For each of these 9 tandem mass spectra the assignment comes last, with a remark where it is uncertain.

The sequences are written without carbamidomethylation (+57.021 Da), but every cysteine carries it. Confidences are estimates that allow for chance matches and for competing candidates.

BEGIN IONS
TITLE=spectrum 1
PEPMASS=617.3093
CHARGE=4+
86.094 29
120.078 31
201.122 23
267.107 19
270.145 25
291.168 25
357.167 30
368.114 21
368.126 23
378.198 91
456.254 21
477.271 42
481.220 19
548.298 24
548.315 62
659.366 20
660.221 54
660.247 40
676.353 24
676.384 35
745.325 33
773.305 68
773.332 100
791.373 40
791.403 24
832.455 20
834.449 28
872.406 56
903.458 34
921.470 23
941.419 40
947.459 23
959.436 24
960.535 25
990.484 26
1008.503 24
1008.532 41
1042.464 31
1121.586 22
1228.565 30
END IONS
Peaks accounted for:
mz,ion
291.168,y3 +GSK
378.198,y4 +S
477.271,y5 +V
548.298,y6 +A
676.353,y7 +Q
921.470,y10 +SGT
1008.503,y11 +S
1121.586,y12 +L
660.221,b5
773.305,b6 +I
903.458,y10-H2O
990.484,y11-H2O
1042.464,b9-H2O
1228.565,b11-H2O
86.094,immonium L/I
Sequence: YEHDDIVSTVSVLSSGTQAVSGSK (90%)
Mods: none | Monoisotopic mass: 2465.1922 Da

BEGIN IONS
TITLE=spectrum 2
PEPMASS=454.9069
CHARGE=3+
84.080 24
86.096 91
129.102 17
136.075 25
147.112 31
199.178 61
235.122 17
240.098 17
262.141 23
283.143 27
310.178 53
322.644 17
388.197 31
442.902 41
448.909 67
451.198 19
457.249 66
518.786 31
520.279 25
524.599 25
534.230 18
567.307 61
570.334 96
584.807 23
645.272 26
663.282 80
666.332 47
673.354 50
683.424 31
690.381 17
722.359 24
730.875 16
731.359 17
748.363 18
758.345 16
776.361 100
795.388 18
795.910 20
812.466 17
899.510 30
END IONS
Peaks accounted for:
mz,ion
147.112,y1 +K
310.178,y2 +Y
457.249,y3 +F
570.334,y4 +I
683.424,y5 +I
812.466,y6 +E
899.510,y7 +S
518.786,y8^2 +H
567.307,y9^2 +P
129.102,y1-H2O
534.230,b5-NH3
663.282,b6-NH3
776.361,b7-NH3
388.197,b7-H2O^2
448.909,precursor-H2O^3
235.122,int PH
451.198,int PHSE
86.096,immonium L/I
136.075,immonium Y
Sequence: QTPHSEIIFYK (99%)
Mods: none | Monoisotopic mass: 1361.6980 Da

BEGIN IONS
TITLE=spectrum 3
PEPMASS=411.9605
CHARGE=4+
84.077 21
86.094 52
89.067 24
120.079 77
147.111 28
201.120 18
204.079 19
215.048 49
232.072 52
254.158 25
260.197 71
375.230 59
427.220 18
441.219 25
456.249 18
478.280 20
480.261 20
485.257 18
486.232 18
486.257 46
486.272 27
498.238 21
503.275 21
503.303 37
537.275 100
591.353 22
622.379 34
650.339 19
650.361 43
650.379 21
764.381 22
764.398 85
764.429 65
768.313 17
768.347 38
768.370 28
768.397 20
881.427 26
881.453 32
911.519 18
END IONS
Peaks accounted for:
mz,ion
147.111,y1 +K
260.197,y2 +L
375.230,y3 +D
503.275,y4 +Q
650.361,y5 +F
764.398,y6 +N
232.072,b2 +AC
768.347,b7
881.427,b8 +L
441.219,b8^2
498.238,b9^2 +N
486.257,y4-NH3
650.339,y11-NH3^2
204.079,a2
537.275,int PRPEG
86.094,immonium L/I
120.079,immonium F
Sequence: ACPRPEGLNFQDLK (99%)
Mods: only the fixed ones | Monoisotopic mass: 1643.8090 Da

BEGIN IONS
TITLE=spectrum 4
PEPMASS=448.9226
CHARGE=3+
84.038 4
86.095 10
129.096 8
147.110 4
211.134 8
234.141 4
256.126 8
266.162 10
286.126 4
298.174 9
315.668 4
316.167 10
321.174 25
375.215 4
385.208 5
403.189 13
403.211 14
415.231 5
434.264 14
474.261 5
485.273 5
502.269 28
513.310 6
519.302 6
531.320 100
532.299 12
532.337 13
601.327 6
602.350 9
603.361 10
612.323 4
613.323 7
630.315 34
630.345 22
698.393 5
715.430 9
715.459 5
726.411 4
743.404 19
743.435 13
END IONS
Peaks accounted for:
mz,ion
147.110,y1 +K
234.141,y2 +S
321.174,y3 +S
434.264,y4 +L
531.320,y5 +P
266.162,y5^2
602.350,y6 +A
715.430,y7 +L
256.126,b3 +SPA
403.189,b4 +F
502.269,b5 +V
630.315,b6 +Q
743.404,b7 +L
513.310,y5-H2O
698.393,y7-NH3
612.323,b6-H2O
298.174,int PLS
385.208,int PLSS
415.231,int PAFV
86.095,immonium L/I
Sequence: SPAFVQLAPLSSK (99%)
Mods: none | Monoisotopic mass: 1343.7449 Da

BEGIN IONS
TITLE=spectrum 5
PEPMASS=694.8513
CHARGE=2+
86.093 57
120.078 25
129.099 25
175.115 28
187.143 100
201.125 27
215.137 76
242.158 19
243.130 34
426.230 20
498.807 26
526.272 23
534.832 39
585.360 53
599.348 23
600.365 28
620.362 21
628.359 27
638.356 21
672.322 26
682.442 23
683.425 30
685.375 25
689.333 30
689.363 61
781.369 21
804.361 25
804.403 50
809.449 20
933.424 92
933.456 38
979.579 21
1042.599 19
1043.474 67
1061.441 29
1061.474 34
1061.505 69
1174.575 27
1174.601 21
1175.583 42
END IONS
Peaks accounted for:
mz,ion
175.115,y1 +R
526.272,y4 +GFF
689.333,y5 +Y
804.361,y6 +D
1061.474,y8 +QE
215.137,b2 +TL
187.143,a2
86.093,immonium L/I
120.078,immonium F
Sequence: TLLQEDYGFFR (99%)
Mods: none | Monoisotopic mass: 1387.6772 Da

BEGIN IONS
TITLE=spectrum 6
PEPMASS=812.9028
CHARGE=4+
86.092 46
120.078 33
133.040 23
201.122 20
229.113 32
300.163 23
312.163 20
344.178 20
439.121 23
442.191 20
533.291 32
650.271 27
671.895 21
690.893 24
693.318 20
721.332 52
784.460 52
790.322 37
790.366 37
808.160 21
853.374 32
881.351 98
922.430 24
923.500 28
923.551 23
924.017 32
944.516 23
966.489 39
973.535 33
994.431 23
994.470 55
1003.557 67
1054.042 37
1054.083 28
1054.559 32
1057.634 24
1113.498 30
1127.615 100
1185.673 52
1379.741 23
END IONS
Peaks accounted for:
mz,ion
533.291,y4
973.535,y8
784.460,y13^2
923.500,y15^2 +YD
1054.042,y17^2 +TC
650.271,b5
881.351,b7 +AC
994.431,b8 +L
344.178,y2-NH3
808.160,precursor-H2O^4
120.078,immonium F
Sequence: RECFGACLFTCYDLLRPDVVLETAWR with an M+1 precursor (90%)
Mods: only the fixed ones | Monoisotopic mass: 3246.5413 Da

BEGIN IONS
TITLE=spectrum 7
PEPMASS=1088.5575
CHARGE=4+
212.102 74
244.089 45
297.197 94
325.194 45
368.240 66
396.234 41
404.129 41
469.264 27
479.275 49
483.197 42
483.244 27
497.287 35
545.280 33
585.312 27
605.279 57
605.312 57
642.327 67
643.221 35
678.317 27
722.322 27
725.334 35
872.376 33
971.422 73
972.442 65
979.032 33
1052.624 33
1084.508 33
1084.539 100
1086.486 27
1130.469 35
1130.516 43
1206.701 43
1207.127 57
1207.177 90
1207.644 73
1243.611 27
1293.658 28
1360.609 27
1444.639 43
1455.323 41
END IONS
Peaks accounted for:
mz,ion
605.279,y5
971.422,y8 +HND
1084.508,y9 +L
1130.469,b9
Sequence: LLDQCENQELEAPGGIATPPVYGQLLALYLLHNDMNNAR (60%)

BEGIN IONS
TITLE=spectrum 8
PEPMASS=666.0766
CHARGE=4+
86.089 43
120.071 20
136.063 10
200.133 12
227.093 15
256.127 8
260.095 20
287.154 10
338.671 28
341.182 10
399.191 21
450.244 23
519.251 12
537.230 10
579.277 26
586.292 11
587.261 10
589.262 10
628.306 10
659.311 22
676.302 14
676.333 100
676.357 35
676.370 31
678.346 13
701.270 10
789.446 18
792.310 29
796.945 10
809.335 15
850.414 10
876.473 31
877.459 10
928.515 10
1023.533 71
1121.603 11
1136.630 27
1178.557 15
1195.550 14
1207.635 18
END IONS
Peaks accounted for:
mz,ion
450.244,y3 +FQR
579.277,y4 +E
676.333,y5 +P
338.671,y5^2
876.473,y7 +SI
1023.533,y8 +F
1136.630,y9 +I
1207.635,y10 +A
399.191,b4
809.335,b7 +SCY
1195.550,b11
659.311,y5-NH3
792.310,b7-NH3
Sequence: NLGNSCYLSSVMQAIFSIPEFQR (90%)
Mods: only the fixed ones | Monoisotopic mass: 2660.2727 Da

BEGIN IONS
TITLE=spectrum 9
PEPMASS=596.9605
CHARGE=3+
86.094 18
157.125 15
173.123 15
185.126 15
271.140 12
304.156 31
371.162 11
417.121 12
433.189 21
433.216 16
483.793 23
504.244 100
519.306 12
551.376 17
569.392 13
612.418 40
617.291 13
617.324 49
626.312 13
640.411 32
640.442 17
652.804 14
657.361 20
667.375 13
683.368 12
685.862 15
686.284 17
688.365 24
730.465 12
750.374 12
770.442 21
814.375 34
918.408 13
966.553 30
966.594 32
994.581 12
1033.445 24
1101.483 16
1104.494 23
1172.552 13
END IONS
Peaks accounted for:
mz,ion
304.156,y2 +ER
504.244,y4 +AE
617.324,y5 +L
688.365,y6 +A
918.408,y8 +DD
1033.445,y9 +D
1104.494,y10 +A
1172.552,b12
667.375,b7-H2O
271.140,int NGV
86.094,immonium L/I
Sequence: SLTINGVADDDALAEER (90%)
Mods: none | Monoisotopic mass: 1787.8537 Da

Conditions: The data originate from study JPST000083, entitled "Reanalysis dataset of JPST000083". Source species: Homo sapiens. The proteins were cleaved with trypsin. For these measurements the instrument was TripleTOF 5600.